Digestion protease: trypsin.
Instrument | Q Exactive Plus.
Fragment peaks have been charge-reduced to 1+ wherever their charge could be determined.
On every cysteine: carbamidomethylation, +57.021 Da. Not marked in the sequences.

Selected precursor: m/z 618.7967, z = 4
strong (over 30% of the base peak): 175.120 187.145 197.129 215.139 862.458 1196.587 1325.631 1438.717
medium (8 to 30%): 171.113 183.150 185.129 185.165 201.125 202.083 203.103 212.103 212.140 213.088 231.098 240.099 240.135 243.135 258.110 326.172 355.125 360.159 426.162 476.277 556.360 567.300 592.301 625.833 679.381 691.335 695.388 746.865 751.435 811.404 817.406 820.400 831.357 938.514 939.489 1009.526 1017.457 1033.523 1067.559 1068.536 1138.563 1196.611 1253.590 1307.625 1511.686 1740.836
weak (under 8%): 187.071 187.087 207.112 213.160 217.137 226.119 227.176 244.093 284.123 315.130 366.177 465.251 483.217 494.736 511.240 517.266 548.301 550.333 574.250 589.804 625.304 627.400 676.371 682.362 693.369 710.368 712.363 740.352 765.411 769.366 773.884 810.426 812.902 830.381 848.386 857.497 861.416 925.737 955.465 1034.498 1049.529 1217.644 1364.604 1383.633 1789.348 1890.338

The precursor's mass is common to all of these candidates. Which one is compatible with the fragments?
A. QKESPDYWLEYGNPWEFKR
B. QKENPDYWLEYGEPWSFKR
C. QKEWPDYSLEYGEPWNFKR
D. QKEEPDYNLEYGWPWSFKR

A

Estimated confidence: 0.99
Explained peaks: 175.120 -> y1; 765.411 -> y5; 862.458 -> y6; 326.172 -> y7³⁺; 1033.523 -> y8; 517.266 -> y8²⁺; 1196.587 -> y9; 1325.631 -> y10; 1438.717 -> y11; 812.902 -> y12²⁺; 848.386 -> b7; 1307.625 -> y10-H2O; 240.135 -> b2-NH3; 831.357 -> b7-NH3